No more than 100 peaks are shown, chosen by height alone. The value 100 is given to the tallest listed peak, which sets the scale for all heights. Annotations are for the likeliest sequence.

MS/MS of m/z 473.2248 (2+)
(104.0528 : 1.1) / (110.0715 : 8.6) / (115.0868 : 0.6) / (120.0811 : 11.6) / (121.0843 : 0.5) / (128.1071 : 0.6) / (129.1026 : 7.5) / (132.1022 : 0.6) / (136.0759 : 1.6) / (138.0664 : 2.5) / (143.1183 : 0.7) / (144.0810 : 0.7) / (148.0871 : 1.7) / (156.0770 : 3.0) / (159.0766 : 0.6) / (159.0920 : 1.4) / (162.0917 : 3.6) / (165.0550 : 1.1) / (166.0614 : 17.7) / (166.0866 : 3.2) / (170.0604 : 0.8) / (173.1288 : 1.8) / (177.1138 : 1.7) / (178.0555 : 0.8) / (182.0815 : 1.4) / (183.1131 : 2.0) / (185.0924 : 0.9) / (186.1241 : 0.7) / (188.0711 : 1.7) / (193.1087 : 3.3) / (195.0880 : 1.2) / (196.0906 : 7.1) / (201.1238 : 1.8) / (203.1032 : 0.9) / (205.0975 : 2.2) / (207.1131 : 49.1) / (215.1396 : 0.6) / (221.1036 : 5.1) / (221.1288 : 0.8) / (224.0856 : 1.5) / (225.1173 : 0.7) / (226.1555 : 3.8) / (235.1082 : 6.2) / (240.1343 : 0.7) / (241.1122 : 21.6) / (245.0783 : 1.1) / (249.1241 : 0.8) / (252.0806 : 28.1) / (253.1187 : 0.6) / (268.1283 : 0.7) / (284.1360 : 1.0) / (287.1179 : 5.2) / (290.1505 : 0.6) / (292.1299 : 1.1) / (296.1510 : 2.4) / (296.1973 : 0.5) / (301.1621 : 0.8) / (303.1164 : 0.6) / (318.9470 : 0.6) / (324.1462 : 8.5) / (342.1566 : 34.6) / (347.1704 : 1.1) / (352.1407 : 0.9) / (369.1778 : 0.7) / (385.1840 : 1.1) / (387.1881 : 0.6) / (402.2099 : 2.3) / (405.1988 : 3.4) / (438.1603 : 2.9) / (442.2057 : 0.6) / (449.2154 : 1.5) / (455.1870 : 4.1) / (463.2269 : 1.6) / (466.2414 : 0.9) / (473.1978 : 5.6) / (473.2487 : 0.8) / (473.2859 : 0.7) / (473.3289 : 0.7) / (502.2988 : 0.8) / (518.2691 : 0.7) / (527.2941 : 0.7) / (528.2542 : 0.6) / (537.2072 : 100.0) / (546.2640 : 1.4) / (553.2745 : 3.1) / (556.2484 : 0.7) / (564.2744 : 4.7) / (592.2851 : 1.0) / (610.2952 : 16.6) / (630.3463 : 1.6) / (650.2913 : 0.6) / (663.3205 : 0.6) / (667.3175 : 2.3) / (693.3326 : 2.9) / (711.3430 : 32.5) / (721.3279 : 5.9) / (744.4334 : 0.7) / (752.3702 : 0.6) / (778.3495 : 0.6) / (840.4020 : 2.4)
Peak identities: 166.0866 [y1 +F], 253.1187 [y2 +S], 466.2414 [y4 +RG], 553.2745 [y5 +S], 610.2952 [y6 +G], 711.3430 [y7 +T], 235.1082 [b2 +SF], 693.3326 [b7], 347.1704 [b7++], 292.1299 [y3-H2O], 449.2154 [y4-NH3], 592.2851 [y6-H2O], 840.4020 [y8-H2O], 207.1131 [a2], 301.1621 [GSR internal], 402.2099 [TGSR internal], 120.0811 [immonium F], 121.0843 [immonium F iso1]
First choice: SFTGSRGSF
Assignment confidence: high, 90%
Also possible: FSFTGSRGS, very low, 10%
Mods: none
Molecular formula: C41H60N12O14
Calculated monoisotopic mass: 944.4352 Da
Intensity explained: 28%
Protein's organism: Caenorhabditis elegans
Neutral mass: 944.435 Da

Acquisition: The specimen is from Caenorhabditis elegans. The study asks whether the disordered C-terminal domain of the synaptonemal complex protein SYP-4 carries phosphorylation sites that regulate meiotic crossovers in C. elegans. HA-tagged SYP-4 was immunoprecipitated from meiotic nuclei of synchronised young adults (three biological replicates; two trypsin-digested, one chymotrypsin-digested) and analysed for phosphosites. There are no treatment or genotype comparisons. Recorded for this sample: strain: syp-4::ha(ie29); gfp::cosa-1(meIs8); genotype: HA-tagged SYP-4, GFP-tagged COSA-1; material: meiotic nuclei from germline; time: young adult (48 hours after L1); medium: peptone-enriched nematode growth medium with E. coli OP50; treatment: bait: anti-HA antibody (SYP-4::HA); extract: anti-HA immunoprecipitation, in-gel digestion. Digestion was done with chymotrypsin.